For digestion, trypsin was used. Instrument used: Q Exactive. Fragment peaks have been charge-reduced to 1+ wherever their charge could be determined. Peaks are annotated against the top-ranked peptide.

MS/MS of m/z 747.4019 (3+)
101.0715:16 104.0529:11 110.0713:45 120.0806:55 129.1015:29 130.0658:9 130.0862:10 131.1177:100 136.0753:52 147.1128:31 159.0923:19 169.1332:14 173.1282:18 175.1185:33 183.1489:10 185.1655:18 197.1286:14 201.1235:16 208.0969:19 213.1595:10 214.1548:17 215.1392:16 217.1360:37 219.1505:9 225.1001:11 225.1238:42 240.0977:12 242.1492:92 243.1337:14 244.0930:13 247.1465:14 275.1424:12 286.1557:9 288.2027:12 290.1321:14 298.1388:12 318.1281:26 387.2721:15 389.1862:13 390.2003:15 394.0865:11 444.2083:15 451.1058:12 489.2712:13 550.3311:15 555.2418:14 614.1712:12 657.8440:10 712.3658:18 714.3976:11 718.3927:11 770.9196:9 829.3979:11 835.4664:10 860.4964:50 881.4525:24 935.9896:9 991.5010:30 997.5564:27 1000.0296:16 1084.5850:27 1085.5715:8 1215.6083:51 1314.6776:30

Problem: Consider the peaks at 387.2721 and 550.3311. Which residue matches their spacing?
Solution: The peaks are 163.0590 apart, matching tyrosine (Y) with residue mass 163.0633.

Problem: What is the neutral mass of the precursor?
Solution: Computed: 2239.184 Da. Method: (m/z − 1.00728) × 3.

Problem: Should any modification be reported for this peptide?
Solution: Negative.

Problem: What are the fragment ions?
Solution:
175.1185	y1
288.2027	y2
387.2721	y3
550.3311	y4
860.4964	y7
997.5564	y8
1084.5850	y9
1215.6083	y10
1314.6776	y11
657.8440	y11++
714.3976	y12++
935.9896	y16++
1000.0296	y17++
242.1492	b2
991.5010	y17-NH3++
225.1238	b2-NH3
555.2418	b5-NH3
214.1548	a2
169.1332	int PV-CO
173.1282	int SL-CO
185.1655	int LV-CO
197.1286	int PV
201.1235	int SL
213.1595	int LV
244.0930	int QD
444.2083	int QDSL
101.0715	immonium Q
104.0529	immonium M
110.0713	immonium H
136.0753	immonium Y

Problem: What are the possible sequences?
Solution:
  LQQDSLQLVMSHNPVYVLR, confident

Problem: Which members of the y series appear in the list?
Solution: y1, y2, y3, y4, y7, y8, y9, y10, y11, y12, y16 and y17.

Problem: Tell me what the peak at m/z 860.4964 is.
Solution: m/z 860.4964, ion y7, the last 7 residues (NPVYVLR), charge 1+.

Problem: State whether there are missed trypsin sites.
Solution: No missed sites.